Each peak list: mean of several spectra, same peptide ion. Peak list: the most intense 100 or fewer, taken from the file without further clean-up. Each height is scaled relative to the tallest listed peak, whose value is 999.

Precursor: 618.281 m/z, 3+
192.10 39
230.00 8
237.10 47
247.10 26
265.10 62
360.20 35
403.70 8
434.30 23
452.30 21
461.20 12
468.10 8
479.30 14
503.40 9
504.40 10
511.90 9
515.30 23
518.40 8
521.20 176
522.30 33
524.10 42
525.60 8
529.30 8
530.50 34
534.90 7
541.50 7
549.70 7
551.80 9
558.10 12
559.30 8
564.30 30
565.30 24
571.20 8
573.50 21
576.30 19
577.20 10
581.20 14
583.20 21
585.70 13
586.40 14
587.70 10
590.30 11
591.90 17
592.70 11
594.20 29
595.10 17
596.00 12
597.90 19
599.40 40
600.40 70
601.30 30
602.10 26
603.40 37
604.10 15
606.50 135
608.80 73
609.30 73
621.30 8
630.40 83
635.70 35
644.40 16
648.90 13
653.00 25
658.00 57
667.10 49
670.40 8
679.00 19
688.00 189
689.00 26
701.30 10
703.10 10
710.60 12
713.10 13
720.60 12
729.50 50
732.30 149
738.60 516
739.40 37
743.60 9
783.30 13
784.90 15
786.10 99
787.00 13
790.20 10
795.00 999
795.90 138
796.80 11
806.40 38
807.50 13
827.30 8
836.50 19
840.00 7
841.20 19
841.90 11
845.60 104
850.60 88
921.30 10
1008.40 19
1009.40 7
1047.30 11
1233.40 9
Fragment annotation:
y3 +C[Carbamidomethyl]VR	434.30
y4 +S	521.20
y6 +WV	806.40
y9++ +HSD	573.50
y11++ +GG	630.40
y12++ +D	688.00
y13++ +T	738.60
y14++ +I	795.00
y15++ +T	845.60
b2 +YT	265.10
b5 +ITD	594.20
b12++	667.10
y13-H2O++	729.50
y14-H2O++	786.10
b2-H2O	247.10
b3-H2O	360.20
b10-H2O++	515.30
a2	237.10
y4 isotope	522.30
y6 isotope	807.50
Peptide: YTITDGGHSDWVSC[Carbamidomethyl]VR
Est. probability: 99%
Modifications: carbamidomethylation on C14 | Monoisotopic mass: 1851.8210 Da | Matched intensity: 58% | Cleavages seen: 9 of 15 | Protein match: Small ribosomal subunit protein RACK1 (cpc2, Q10281) | Species: Schizosaccharomyces pombe | Residues whose order the peaks leave open: H8-D10, W11-V12, C14-R16

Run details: The sample is from Schizosaccharomyces pombe. The fragmentation method was CID. Fragment tolerance: 0.5 m/z.